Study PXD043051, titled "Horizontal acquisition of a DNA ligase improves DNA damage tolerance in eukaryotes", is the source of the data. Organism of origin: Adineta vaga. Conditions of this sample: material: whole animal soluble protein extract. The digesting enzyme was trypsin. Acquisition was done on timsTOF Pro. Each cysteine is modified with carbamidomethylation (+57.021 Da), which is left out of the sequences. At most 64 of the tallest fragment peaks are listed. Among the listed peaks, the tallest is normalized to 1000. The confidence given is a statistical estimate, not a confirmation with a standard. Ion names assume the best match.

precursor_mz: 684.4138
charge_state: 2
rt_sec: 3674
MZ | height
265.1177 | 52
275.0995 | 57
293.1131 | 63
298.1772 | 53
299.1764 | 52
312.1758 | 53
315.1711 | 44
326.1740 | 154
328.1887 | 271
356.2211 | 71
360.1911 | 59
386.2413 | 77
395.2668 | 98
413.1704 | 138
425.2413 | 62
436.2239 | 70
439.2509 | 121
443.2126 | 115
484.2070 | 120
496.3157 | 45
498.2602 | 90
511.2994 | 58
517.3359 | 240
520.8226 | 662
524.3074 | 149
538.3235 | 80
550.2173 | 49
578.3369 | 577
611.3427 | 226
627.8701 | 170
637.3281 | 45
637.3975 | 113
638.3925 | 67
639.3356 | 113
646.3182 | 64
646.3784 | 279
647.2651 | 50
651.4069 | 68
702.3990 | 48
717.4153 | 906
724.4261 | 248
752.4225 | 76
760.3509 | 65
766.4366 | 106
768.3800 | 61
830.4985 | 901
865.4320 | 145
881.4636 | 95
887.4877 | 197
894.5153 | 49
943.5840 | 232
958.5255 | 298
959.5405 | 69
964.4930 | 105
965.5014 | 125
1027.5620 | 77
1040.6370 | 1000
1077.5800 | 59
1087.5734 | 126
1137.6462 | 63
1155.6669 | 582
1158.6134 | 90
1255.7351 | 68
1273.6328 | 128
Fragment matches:
517.34: y4
943.58: y8
1040.64: y9 +P
520.82: y9²⁺
1155.67: y10 +D
578.34: y10²⁺
627.87: y11²⁺ +V
328.19: b3 +IVD
425.24: b4 +P
524.31: b5 +V
637.40: b6 +L
386.24: y3-H2O
1137.65: y10-H2O
496.32: a5
Candidate sequences:
#1 IVDPVLVDIEKK - 99%
Mods: none | Backbone bonds with an ion: 7 of 11 | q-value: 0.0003 | Order not fixed by the main ion series: V7-D8, I9-K12
Likely co-fragmented peptide: EYIVGLQMSMAK (2+), giving b2 293.11, y4 436.22, y8 865.43, y9 964.49, y10 1077.58